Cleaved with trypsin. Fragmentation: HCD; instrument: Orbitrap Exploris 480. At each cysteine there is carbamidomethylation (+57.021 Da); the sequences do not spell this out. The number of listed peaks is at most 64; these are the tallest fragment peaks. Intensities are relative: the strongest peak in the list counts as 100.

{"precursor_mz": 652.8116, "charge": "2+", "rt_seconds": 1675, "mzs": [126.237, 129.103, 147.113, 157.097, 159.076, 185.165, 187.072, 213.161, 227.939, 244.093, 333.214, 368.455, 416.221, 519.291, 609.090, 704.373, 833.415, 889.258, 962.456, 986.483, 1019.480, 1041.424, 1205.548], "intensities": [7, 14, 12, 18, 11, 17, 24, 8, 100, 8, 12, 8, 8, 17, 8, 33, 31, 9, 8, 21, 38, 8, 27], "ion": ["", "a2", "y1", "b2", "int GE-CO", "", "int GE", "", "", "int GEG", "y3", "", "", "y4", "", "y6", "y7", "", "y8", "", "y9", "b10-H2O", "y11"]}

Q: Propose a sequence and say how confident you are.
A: VGEGEEGQWSVK
Confidence in the match: secure

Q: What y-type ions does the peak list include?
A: y1, y3, y4, y6, y7, y8, y9 and y11.